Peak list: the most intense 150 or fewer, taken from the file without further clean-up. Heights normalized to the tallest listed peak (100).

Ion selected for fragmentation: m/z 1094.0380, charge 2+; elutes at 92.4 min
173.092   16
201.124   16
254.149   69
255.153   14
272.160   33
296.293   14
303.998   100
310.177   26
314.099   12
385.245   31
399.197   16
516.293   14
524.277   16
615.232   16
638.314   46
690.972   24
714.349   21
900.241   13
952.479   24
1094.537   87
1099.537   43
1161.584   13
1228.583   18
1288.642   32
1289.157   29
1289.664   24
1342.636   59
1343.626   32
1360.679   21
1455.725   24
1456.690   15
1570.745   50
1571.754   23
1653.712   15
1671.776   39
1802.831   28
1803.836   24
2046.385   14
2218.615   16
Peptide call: ATVLMTDINEFNTVNDVYK
Reliability: 0.99
PTMs: none | Formula: C96H151N23O33S | Calculated mass: 2186.0565 Da | Precursor error: +2.2 ppm | Matched intensity: 56% | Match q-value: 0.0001 | From protein: 2-iminobutanoate/2-iminopropanoate deaminase (rida, Q6AXL2) | Residues: 78-96 | Precursor neutral mass: 2186.061 Da
Marked peaks: b3-H2O = 254.149; y11 = 1342.636; y13 = 1570.745; y5 = 638.314; y9 = 1099.537; y14 = 1671.776; b3 = 272.160; b4 = 385.245; y15 = 1802.831; y2 = 310.177; y12 = 1455.725; y8 = 952.479; y15 M+1 = 1803.836; y13 M+1 = 1571.754; b7-H2O = 714.349; y10 = 1228.583; b2 = 173.092; internal TV = 201.124; y4 = 524.277; b5 = 516.293; b3-H2O M+1 = 255.153

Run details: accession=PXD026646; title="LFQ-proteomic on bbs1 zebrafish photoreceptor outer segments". The sample was sourced from Danio rerio. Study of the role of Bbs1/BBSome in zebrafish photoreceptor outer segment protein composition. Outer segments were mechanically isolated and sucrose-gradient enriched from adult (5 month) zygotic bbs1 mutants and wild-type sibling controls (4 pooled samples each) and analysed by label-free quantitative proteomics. Sample conditions: material: photoreceptor outer segments (retina); genotype: bbs1 knockout; time: adult, 5 months; extract: sucrose gradient enriched outer segments. Proteins were cut into peptides with trypsin. Spectra were recorded on Q Exactive HF using HCD fragmentation.